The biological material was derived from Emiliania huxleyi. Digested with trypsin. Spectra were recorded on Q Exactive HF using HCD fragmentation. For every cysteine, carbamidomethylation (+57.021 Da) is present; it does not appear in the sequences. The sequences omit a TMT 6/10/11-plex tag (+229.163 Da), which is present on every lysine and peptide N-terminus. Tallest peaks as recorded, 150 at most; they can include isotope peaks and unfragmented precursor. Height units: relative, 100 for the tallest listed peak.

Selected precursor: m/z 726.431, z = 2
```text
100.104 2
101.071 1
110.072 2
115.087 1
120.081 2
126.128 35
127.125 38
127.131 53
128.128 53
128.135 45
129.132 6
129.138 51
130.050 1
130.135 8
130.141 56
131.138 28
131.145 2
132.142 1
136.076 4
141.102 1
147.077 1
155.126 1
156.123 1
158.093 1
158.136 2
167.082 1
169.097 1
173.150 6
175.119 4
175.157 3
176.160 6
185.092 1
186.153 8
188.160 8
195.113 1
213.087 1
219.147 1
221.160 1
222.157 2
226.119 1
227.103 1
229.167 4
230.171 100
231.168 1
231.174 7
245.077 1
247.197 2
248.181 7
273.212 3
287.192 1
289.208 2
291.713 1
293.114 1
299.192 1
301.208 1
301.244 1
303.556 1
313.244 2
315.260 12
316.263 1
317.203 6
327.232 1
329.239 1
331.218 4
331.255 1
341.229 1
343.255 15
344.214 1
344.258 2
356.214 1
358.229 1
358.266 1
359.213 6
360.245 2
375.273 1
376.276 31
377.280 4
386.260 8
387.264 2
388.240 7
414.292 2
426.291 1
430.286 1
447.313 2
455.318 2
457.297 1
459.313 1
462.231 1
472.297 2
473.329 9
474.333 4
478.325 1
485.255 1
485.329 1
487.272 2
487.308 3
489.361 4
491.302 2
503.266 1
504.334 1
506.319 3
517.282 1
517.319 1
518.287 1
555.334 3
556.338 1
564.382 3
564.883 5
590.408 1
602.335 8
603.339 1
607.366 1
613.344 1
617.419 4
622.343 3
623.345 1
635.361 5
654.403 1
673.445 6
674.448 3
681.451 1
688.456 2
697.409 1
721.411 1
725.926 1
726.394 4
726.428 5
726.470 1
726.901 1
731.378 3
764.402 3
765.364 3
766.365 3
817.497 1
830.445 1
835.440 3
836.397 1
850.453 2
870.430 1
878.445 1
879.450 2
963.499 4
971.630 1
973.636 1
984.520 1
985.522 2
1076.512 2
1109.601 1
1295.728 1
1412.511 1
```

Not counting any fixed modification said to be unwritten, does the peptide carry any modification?
None.

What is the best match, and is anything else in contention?
- IYEEAQIK (prob. 0.99)

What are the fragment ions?
| m/z | ion |
|---|---|
| 376.276 | y(1) |
| 489.361 | y(2) |
| 617.419 | y(3) |
| 688.456 | y(4) |
| 817.497 | y(5) |
| 1109.601 | y(7) |
| 343.255 | b(1) |
| 506.319 | b(2) |
| 635.361 | b(3) |
| 764.402 | b(4) |
| 835.440 | b(5) |
| 963.499 | b(6) |
| 358.266 | y(1)-H2O |
| 315.260 | a(1) |
| 478.325 | a(2) |
| 607.366 | a(3) |
| 726.428 | p^2 |
| 101.071 | imm(Q) |
| 136.076 | imm(Y) |
| 230.171 | tag ion |
| 126.128 | reporter ion |
| 127.125 | reporter ion |
| 127.131 | reporter ion |
| 128.128 | reporter ion |
| 128.135 | reporter ion |
| 129.132 | reporter ion |
| 129.138 | reporter ion |
| 130.135 | reporter ion |
| 130.141 | reporter ion |
| 131.138 | reporter ion |
| 131.145 | reporter ion |
| 132.142 | reporter ion iso1 |
| 231.174 | tag ion iso1 |
| 316.263 | a(1) iso1 |
| 344.258 | b(1) iso1 |
| 377.280 | y(1) iso1 |

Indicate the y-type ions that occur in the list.
y1, y2, y3, y4, y5 and y7.